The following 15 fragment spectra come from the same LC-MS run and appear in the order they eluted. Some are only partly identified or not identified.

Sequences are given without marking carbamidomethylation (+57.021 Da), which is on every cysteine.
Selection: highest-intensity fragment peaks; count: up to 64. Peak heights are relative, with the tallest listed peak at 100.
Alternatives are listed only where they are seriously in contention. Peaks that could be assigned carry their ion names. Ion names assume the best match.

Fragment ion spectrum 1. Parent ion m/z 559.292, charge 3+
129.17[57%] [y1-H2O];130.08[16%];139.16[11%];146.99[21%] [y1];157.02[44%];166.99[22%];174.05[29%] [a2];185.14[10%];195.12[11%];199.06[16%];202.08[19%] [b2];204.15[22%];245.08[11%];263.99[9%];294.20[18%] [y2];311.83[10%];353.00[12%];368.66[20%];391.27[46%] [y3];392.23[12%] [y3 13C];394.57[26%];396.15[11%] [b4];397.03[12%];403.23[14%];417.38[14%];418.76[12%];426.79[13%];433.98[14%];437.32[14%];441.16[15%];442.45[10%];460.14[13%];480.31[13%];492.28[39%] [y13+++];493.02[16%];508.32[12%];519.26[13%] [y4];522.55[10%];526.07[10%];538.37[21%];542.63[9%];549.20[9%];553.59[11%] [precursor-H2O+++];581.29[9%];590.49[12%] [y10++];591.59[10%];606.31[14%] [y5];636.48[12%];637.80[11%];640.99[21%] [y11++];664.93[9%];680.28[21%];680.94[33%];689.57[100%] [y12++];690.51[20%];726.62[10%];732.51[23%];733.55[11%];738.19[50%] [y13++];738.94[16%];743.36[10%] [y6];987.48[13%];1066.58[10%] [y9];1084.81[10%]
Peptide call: NSPPTLEGHHSKPFK (near certain, 99%)
PTMs: none
Backbone bonds with an ion: 11 of 14
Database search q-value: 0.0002

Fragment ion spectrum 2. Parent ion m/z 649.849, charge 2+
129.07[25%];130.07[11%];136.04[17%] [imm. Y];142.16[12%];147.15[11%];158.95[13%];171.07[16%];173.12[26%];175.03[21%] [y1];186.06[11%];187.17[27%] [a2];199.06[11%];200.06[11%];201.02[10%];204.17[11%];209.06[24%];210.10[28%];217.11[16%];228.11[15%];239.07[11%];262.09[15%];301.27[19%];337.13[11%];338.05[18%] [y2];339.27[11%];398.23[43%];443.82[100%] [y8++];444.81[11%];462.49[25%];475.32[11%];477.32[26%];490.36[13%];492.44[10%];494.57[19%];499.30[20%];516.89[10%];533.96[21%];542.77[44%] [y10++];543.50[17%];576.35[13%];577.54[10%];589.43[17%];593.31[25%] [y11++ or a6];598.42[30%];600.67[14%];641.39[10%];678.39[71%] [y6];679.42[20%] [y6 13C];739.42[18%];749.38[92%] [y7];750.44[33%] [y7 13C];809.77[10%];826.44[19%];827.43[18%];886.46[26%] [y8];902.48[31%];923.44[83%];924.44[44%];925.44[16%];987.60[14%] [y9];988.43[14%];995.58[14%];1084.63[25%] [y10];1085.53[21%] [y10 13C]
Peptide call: LTPTHAGSPVYR (near certain, 99%)
PTMs: none
Backbone bonds with an ion: 7 of 11
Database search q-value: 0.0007
Protein match: Sorting nexin (SNX33, F1SJ74)

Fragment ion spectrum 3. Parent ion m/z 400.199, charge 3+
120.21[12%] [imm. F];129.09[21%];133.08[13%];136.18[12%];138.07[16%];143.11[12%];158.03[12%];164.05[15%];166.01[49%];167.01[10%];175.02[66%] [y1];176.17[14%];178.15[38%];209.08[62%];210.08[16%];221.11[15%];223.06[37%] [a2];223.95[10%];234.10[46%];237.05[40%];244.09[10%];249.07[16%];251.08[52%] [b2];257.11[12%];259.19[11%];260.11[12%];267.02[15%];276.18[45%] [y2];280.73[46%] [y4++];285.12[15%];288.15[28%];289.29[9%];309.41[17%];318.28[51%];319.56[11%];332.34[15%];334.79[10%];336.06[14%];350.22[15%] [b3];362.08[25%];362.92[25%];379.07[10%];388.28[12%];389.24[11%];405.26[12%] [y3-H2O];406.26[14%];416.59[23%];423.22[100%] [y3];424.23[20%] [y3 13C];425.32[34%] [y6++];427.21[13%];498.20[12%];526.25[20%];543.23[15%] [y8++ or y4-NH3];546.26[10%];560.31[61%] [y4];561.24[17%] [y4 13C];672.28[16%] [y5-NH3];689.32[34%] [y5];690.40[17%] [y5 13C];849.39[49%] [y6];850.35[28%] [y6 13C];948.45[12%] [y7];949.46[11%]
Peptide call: LHVCEHFTR (near certain, 99%)
PTMs: only the fixed ones
Backbone bonds with an ion: 7 of 8
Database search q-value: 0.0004

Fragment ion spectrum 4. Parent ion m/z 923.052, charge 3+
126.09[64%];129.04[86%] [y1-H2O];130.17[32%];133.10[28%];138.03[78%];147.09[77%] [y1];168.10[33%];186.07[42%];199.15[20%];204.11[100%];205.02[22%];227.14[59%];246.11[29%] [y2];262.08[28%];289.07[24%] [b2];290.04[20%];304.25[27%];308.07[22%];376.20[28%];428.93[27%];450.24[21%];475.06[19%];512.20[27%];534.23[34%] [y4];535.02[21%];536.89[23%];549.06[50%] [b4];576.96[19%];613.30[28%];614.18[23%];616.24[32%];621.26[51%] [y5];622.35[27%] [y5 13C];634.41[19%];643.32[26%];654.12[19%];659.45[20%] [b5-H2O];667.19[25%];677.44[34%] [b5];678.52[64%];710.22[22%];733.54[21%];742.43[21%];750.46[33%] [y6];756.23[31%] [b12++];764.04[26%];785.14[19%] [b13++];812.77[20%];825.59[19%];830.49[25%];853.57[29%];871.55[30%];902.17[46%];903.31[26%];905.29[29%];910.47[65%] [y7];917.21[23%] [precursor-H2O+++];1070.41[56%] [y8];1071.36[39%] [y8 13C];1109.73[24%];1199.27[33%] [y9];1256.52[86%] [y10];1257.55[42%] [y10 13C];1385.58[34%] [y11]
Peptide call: KCM[Oxidation]LKPEFTCAEGECCESCQVK (near certain, 99%)
PTMs: oxidation on M3
Backbone bonds with an ion: 13 of 21
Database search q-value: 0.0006

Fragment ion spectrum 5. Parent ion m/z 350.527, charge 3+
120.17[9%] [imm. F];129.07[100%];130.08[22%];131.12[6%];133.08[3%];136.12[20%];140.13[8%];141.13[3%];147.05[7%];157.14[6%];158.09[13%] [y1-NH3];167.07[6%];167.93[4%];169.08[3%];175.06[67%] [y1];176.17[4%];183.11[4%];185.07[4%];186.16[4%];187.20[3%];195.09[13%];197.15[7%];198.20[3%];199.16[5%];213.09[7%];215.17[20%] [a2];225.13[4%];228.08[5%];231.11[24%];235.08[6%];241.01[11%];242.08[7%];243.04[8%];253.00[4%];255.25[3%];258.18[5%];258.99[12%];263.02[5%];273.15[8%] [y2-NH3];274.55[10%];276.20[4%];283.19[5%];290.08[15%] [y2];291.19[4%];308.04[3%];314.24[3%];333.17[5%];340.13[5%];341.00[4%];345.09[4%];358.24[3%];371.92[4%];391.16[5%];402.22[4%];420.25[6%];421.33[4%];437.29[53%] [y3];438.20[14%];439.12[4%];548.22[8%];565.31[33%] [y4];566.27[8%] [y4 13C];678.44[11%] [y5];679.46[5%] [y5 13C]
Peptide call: IEELKFDR (near certain, 99%)
PTMs: none
Backbone bonds with an ion: 5 of 7
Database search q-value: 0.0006

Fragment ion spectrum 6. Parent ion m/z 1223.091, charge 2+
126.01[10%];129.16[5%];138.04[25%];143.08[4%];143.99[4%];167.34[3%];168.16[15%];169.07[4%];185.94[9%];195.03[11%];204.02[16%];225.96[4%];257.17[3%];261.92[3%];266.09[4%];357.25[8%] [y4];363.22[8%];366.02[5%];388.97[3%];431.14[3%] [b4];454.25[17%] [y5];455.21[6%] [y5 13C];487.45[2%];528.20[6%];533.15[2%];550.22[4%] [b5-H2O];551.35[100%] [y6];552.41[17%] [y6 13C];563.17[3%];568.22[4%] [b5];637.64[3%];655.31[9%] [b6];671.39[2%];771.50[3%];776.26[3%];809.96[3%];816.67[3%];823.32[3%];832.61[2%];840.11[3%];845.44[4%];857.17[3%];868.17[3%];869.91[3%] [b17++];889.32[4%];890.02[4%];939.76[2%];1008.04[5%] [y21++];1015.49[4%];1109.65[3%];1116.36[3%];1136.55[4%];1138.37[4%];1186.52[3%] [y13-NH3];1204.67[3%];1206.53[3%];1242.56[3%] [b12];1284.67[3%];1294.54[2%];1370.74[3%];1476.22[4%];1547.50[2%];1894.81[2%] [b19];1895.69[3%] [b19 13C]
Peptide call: ETSLHSPSNTSTSHSQGGVPPPAGI (very likely, 90%)
PTMs: none
Backbone bonds with an ion: 8 of 24
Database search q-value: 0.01
Protein match: Synaptophysin like 1 (SYPL1, A0A8W4FCL5)

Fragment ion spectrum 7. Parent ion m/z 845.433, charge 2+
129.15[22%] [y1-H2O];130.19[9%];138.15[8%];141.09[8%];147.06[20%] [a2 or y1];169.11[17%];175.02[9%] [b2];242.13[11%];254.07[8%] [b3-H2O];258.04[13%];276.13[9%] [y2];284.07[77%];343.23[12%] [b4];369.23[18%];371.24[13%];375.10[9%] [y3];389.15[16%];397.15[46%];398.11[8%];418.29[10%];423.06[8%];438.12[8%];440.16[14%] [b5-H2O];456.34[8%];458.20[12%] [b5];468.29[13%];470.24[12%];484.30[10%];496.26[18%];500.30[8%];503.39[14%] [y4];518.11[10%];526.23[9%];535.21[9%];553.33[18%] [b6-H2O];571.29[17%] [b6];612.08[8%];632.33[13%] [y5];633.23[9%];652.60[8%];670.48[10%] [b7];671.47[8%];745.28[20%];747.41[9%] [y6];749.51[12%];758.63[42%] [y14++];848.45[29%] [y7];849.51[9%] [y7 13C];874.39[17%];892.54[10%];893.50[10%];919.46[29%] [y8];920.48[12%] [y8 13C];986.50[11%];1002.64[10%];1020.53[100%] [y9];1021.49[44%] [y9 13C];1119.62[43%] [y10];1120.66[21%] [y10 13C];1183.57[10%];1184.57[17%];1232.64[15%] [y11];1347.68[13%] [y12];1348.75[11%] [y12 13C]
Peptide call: SSPADLVTATDEKVEK (near certain, 99%)
PTMs: none
Backbone bonds with an ion: 12 of 15
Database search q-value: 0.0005
Protein match: Inositol monophosphatase 1 (IMPA1, O77591)

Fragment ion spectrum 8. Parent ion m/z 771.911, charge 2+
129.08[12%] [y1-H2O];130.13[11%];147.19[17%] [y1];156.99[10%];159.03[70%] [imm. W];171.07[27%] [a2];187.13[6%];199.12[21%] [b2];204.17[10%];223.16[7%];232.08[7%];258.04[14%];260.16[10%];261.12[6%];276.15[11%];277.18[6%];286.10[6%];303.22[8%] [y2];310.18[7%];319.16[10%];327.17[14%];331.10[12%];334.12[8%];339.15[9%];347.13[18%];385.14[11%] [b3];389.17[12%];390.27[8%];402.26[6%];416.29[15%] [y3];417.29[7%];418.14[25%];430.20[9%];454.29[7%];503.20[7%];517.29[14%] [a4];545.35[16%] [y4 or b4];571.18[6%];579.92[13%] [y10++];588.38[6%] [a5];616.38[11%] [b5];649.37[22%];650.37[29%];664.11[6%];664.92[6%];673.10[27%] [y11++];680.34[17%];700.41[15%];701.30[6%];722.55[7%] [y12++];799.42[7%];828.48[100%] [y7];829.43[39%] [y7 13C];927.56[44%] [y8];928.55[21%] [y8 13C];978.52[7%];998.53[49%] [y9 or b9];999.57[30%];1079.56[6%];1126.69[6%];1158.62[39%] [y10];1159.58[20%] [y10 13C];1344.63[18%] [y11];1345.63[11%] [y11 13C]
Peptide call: VVWCAVGPEELRK (near certain, 99%)
PTMs: only the fixed ones
Backbone bonds with an ion: 8 of 12
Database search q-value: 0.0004

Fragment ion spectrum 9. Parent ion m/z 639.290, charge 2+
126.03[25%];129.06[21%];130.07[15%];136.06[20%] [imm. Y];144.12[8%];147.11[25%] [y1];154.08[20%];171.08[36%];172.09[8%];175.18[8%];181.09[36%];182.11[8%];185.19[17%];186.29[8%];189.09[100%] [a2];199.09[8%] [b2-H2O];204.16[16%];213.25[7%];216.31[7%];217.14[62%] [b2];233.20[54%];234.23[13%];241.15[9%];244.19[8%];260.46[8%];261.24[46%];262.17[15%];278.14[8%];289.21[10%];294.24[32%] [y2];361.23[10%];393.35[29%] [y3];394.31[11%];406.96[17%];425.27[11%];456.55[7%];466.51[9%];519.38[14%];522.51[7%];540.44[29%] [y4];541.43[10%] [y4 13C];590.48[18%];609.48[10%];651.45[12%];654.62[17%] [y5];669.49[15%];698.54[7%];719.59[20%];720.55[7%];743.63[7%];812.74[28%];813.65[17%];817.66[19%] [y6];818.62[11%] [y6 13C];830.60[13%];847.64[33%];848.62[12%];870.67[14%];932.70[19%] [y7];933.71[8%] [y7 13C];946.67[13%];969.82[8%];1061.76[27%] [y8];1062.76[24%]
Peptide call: SEEDYNFVFK (near certain, 99%)
PTMs: none
Backbone bonds with an ion: 8 of 9
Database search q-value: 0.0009
Protein match: Ras-related protein Rab-25 (RAB25, A0A8D1TGJ8)

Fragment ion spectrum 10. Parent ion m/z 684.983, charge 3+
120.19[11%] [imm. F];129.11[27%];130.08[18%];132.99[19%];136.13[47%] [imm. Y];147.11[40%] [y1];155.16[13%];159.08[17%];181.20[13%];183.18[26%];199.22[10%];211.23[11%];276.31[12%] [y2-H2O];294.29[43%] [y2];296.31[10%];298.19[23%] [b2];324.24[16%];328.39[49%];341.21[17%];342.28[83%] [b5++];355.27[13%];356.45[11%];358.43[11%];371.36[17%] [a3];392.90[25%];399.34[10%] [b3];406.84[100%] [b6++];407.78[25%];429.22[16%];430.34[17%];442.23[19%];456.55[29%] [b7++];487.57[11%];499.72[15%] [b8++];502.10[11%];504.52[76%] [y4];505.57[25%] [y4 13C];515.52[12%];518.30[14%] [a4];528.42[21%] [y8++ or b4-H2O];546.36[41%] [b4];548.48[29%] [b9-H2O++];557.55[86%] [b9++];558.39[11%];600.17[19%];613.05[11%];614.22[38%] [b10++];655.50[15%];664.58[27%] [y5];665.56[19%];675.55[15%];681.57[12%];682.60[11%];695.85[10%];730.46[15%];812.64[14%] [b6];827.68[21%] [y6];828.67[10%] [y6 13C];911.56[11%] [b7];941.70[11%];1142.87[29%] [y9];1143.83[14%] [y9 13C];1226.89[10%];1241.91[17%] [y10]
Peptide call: HCTFHEVSDLYCPIFK (near certain, 99%)
PTMs: only the fixed ones
Backbone bonds with an ion: 13 of 15
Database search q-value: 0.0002

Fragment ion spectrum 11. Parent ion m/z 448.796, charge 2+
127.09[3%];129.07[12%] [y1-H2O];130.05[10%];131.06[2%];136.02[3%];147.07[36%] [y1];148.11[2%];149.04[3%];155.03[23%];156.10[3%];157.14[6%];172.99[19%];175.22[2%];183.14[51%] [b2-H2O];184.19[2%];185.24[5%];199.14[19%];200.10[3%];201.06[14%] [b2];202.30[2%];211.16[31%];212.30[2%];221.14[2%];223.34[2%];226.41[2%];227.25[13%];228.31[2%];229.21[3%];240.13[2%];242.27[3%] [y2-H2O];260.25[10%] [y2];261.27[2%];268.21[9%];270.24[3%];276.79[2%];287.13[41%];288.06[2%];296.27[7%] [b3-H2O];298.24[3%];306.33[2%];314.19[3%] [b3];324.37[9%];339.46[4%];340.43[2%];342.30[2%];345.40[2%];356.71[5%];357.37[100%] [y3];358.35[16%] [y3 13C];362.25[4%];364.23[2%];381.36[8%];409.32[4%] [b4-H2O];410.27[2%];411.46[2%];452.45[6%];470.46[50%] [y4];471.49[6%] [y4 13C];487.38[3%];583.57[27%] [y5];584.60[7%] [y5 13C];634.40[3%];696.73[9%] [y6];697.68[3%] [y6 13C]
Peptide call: EAIILPIK (near certain, 99%)
PTMs: none
Backbone bonds with an ion: 6 of 7
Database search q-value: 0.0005
Protein match: vesicle-fusing ATPase (VPS4B, A0A287BA12)

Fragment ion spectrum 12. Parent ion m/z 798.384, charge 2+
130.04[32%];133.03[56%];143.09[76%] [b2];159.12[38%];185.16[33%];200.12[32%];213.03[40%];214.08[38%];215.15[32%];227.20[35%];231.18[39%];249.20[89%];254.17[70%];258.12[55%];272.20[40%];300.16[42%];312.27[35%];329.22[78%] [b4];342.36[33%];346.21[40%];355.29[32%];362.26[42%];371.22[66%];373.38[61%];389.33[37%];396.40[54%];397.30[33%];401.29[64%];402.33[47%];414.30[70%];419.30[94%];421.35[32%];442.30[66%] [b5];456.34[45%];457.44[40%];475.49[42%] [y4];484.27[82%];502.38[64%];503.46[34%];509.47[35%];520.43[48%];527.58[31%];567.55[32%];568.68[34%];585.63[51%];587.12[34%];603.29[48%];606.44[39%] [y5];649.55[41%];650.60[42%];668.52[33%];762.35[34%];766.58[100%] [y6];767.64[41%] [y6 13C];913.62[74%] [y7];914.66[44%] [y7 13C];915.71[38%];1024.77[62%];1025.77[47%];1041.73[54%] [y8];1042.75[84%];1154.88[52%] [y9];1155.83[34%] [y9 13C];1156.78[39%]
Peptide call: AAADLLQFCMEQAK (near certain, 99%)
PTMs: only the fixed ones
Backbone bonds with an ion: 8 of 13
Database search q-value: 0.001

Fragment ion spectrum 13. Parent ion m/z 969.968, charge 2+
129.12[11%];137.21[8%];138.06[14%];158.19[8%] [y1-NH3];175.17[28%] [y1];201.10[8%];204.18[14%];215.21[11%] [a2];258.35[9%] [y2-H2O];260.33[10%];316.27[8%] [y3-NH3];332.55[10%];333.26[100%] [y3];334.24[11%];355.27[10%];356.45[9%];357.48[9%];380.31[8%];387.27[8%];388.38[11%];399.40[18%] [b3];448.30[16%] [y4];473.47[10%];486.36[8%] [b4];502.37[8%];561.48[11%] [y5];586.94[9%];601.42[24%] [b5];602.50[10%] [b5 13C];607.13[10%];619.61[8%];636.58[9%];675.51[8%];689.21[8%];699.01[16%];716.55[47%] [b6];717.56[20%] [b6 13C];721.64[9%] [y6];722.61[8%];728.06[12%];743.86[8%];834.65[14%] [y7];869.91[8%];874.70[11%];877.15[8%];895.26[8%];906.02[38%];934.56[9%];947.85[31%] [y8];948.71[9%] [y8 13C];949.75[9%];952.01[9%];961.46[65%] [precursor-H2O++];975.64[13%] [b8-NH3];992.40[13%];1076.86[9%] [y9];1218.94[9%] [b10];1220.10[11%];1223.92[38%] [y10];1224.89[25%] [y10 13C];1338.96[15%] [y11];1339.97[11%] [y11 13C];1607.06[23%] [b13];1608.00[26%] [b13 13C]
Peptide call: ELRSDDFELLCLDGTR (near certain, 99%)
PTMs: only the fixed ones
Backbone bonds with an ion: 12 of 15
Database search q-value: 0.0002

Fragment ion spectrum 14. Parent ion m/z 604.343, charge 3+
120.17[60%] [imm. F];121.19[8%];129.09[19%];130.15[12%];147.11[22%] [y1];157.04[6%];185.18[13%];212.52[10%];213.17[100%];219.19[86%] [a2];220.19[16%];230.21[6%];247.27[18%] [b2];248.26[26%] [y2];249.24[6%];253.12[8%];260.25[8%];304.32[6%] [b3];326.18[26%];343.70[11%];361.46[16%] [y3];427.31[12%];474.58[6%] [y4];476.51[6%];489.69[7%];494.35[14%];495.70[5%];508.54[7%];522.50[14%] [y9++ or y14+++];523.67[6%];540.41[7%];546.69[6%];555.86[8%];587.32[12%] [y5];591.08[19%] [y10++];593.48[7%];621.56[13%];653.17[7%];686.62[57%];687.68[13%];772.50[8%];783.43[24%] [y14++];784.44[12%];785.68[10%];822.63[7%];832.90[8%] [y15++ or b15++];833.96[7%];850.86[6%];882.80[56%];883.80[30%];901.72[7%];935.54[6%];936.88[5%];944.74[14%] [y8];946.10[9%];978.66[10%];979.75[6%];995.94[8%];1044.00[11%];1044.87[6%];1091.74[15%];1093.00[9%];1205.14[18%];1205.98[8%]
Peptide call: FVGVLDHVNDQLILTK (near certain, 99%)
PTMs: none
Backbone bonds with an ion: 9 of 15
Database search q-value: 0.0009

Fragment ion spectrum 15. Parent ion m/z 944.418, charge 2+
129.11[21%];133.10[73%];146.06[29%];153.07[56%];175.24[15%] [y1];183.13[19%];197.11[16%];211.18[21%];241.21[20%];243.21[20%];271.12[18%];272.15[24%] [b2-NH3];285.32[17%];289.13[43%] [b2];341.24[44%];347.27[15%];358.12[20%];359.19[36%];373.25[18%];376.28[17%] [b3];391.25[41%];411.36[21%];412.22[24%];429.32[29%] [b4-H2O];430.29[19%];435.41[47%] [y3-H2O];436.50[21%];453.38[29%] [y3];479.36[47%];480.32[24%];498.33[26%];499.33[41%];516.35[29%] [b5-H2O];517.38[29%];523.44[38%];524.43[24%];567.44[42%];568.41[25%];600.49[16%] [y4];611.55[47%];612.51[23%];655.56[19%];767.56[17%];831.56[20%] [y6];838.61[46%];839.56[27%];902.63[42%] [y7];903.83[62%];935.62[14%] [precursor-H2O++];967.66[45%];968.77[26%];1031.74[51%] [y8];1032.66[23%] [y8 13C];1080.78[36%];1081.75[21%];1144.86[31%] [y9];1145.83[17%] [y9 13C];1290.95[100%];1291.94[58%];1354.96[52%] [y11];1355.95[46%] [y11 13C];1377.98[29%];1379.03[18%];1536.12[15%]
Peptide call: QCSASPLLEACAFMM[Oxidation]R (toss-up, 50%); alternatively QCSASPLLEACAFM[Oxidation]MR (toss-up, 50%)
The peaks do not settle the modification site.
Protein match: Lactotransferrin (LTF, A0A8D0N0Q6)

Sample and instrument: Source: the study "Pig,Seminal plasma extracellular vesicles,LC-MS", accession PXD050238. Sample: Sus scrofa domesticus. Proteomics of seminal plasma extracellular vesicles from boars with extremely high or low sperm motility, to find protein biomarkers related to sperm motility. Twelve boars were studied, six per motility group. Extracellular vesicles isolated from seminal plasma by differential ultracentrifugation and 0.22 µm filtration; lysed in 8 M urea, reduced, alkylated, trypsin-digested by FASP; C18 nano-LC with 12-step separation on Orbitrap Fusion, data-dependent MS/MS. The sample: strain: Yorkshire; material: seminal plasma extracellular vesicles; extract: ultracentrifugation-isolated vesicles, urea lysis, FASP trypsin digest. Proteolysis was carried out with trypsin. How were the spectra acquired? On Orbitrap Fusion, using HCD. Fragment m/z values are accurate only to about 0.5.